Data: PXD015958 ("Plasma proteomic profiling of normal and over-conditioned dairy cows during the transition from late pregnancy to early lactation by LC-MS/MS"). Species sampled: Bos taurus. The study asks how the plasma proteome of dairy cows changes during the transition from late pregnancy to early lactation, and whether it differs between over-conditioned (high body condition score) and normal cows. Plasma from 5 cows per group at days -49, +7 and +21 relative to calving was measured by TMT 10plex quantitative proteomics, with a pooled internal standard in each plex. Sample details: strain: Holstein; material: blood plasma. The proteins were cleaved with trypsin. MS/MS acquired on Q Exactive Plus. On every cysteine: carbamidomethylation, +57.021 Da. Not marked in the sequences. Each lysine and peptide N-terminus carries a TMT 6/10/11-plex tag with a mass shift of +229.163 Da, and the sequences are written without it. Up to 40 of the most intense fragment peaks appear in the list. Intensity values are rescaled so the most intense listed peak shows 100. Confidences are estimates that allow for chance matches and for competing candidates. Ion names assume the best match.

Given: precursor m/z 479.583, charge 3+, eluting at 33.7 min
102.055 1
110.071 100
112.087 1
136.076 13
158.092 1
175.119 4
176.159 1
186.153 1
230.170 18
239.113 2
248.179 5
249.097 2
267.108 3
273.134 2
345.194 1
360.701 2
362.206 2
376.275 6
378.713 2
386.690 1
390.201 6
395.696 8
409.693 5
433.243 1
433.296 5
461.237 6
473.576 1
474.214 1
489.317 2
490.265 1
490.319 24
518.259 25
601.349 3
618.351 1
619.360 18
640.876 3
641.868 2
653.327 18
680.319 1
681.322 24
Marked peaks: y_1 +K = 376.28; y_2 +G = 433.30; y_3 +G = 490.32; y_4 +E = 619.36; y_5++ +H = 378.71; b_1 +C = 390.20; b_2 +A = 461.24; b_3 +G = 518.26; b_4 +Y = 681.32; b_5++ +H = 409.69; b_6++ +E = 474.21; y_4-H2O = 601.35; a_1 = 362.21; a_2 = 433.24; a_3 = 490.27; a_4 = 653.33; precursor-H2O+++ = 473.58; int. HE-CO = 239.11; int. HE-H2O = 249.10; int. HE = 267.11; imm(E) = 102.06; imm(H) = 110.07; imm(Y) = 136.08; tag ion = 230.17
Top hit: CAGYHEGGK (secure)
PTMs: only the fixed ones
Intensity explained: 89%
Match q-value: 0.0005
Protein match: Coagulation factor IX (F9, P00741)
Taxon: Bos taurus
Measured neutral mass: 1435.727 Da